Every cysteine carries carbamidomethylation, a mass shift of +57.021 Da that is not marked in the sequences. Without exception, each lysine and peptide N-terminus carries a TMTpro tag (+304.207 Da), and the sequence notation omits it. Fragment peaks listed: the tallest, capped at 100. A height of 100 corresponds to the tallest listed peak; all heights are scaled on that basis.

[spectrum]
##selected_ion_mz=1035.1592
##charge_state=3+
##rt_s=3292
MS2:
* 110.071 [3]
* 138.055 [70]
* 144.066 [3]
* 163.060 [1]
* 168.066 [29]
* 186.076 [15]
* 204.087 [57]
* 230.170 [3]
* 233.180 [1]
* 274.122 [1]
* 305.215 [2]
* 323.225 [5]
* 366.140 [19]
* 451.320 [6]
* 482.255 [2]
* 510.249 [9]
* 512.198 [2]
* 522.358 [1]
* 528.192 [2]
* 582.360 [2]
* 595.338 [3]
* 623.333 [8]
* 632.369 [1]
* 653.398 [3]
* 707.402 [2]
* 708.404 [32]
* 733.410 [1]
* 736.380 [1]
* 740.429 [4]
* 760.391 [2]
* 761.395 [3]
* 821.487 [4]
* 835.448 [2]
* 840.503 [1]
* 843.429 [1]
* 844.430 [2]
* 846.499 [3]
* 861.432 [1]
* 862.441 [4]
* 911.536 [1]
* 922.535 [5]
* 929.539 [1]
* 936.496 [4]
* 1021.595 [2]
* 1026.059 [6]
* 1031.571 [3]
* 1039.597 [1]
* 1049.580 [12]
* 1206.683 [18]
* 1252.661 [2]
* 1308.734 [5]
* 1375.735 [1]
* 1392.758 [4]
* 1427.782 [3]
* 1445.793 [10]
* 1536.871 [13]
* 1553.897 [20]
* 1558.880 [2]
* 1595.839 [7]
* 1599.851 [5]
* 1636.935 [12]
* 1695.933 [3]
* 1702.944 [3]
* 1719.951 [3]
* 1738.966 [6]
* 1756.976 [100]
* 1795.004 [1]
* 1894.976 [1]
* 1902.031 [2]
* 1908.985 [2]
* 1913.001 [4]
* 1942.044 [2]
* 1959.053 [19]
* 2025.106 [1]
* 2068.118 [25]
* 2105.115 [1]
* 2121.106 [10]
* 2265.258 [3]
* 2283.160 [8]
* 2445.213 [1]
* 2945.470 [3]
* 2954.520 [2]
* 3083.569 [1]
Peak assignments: {"138.055": "HexNAc fragment oxonium", "144.066": "HexNAc fragment oxonium", "168.066": "HexNAc-2H2O oxonium", "186.076": "HexNAc-H2O oxonium", "204.087": "HexNAc oxonium", "305.215": "intact tag", "366.140": "HexHexNAc oxonium", "451.320": "y1+", "512.198": "HexHexNAcFuc oxonium", "528.192": "Hex2HexNAc oxonium", "632.369": "b4+", "708.404": "y3+", "733.410": "b5+", "821.487": "y4+", "846.499": "b6+", "922.535": "y5+", "1021.595": "y6+", "1553.897": "Y0+", "1756.976": "Y1+"}
Putative peptide: GGNVTLPCK plus an N-glycan near 1550 Da; its composition is open 0.90

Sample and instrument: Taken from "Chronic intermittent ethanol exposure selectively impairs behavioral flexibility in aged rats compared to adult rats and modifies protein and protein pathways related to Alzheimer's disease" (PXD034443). The sample derives from Rattus norvegicus. Experimental condition: material: hippocampus; time: young adult (8 weeks old at start); tmt mix: ethanol gavage and water gavage rats; fraction: 4. Protease for the digest: trypsin. Data acquired on Q Exactive HF.